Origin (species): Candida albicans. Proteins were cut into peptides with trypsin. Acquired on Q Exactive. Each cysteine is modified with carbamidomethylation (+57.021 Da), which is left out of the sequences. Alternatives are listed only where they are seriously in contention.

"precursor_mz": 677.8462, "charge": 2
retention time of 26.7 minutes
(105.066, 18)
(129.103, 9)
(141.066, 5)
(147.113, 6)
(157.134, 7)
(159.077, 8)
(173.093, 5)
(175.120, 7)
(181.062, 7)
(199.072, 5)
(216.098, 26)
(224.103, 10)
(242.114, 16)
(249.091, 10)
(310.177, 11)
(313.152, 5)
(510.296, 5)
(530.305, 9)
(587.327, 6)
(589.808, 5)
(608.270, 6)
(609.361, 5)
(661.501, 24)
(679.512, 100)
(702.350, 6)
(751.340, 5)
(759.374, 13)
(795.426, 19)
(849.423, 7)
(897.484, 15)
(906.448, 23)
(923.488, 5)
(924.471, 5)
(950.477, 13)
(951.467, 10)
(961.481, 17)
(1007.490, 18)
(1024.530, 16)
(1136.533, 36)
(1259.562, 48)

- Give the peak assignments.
  906.448 is y8-NH3+; 795.426 is y7+; 1024.530 is y9+; 242.114 is b3-H2O+; 310.177 is y2+; 129.103 is y1-H2O+; 159.077 is b2+; 147.113 is y1+; 510.296 is y4+; 609.361 is y5+; 923.488 is y8+; 141.066 is b2-H2O+; 313.152 is b4-H2O+; 589.808 is y11-H2O++

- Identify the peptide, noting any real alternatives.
  1) GTTATQADVTVYK | 0.99